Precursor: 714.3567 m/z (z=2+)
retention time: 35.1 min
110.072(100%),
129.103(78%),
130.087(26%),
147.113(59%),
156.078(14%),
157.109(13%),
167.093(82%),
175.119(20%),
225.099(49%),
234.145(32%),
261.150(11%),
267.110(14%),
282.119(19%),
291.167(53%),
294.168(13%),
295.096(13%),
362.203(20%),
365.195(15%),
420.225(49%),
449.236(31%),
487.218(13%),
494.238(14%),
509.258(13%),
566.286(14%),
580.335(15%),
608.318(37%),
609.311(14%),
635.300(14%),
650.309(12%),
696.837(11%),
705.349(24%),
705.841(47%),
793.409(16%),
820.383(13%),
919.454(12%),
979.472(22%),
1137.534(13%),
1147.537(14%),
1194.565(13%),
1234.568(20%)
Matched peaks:
147.11: y1
234.15: y2
291.17: y3
362.20: y4
449.24: y5
635.30: y7
820.38: y9
919.45: y10
294.17: b2
509.26: b4
793.41: b7
979.47: b9
1137.53: b11
1194.57: b12
129.10: y1-H2O
130.09: y1-NH3
705.35: p-H2O^2
705.84: p-NH3^2
225.10: int HS
110.07: H immonium
Peptide: RHSQVGQGESAGSK
Match confidence: 99%
PTMs: none; Calculated monoisotopic mass: 1426.6913 Da; Precursor error: +5.3 ppm; Precursor neutral mass: 1426.699 Da; Order taken from the database: R1-H2, S3-Q4, G6-Q7, G8-E9

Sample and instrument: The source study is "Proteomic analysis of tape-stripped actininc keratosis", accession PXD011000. Sample origin: Homo sapiens. Conditions of this sample: material: skin stratum corneum (tape strip); clinical group: actinic keratosis lesion. Protein cleavage by trypsin. Spectra from Q Exactive, fragmentation method HCD.